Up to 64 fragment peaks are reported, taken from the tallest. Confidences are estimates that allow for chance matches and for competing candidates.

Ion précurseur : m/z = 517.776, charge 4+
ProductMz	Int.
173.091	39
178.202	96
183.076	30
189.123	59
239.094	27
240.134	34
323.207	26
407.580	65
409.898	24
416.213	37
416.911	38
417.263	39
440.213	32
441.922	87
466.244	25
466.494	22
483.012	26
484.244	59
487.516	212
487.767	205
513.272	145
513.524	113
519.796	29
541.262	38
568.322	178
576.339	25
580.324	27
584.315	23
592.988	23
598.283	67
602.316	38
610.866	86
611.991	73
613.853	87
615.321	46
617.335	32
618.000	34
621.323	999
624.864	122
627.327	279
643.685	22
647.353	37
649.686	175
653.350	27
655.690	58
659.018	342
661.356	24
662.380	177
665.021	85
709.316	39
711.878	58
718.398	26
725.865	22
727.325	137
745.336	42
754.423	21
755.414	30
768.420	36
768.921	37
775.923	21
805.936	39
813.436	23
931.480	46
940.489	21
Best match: EAEKTGEPPKKVDRWAGLG [very likely, 90%]
Modifications: none
Chemical formula: C91H146N26O29
Bonds covered: 7 of 18
Protein: Ribulose bisphosphate carboxylase/oxygenase activase, chloroplastic (LOC112292188, A0A2K1JCZ6)
Position in protein: 59-77
Residues whose order the peaks leave open: E1-E3, G6-E7, P9-G17
Peak identities: 189.123 y2 | 613.853 y11++ | 662.380 y12++ | 441.922 y12+++ | 755.414 y14++ | 805.936 y15++ | 580.324 y16+++ | 745.336 b7 | 940.489 b17++ | 627.327 b17+++ | 665.021 b18+++ | 183.076 b2-H2O | 440.213 b4-H2O | 541.262 b5-H2O | 598.283 b6-H2O | 727.325 b7-H2O | 931.480 b17-H2O++ | 173.091 a2 | 513.272 precursor-H2O++++ | 513.524 precursor-NH3++++ | 323.207 internal PPK | 416.213 internal EKTG

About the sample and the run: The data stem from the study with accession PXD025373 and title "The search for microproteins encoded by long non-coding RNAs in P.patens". Origin (species): Physcomitrium patens. Sample conditions: material: gametophore; extract: endogenous peptides. The workflow contained no protease digestion step. The measurements used Q Exactive HF as the mass spectrometer and HCD for fragmentation.